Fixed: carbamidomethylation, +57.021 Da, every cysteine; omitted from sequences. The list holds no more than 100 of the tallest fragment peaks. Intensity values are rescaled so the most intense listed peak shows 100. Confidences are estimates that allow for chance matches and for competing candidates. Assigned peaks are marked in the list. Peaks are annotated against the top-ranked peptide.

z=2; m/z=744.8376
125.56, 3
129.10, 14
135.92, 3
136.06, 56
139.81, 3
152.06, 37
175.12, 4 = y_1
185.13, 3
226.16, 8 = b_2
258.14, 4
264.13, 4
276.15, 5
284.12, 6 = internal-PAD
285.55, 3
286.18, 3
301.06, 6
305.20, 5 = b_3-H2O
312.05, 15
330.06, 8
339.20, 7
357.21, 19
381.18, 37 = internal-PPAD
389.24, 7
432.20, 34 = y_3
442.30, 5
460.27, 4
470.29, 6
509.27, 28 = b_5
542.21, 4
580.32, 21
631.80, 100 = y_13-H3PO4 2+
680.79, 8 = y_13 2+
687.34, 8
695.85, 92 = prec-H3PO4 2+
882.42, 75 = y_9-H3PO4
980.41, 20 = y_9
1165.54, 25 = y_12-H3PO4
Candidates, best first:
#1 KPPADPAAAAS(ph)PCR	more likely than not, 75%

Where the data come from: In terms of species, the sample is from Homo sapiens. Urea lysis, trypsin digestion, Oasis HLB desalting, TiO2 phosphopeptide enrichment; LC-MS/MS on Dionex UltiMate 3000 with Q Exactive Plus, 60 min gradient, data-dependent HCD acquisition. For digestion, trypsin was used. Run on Q Exactive Plus.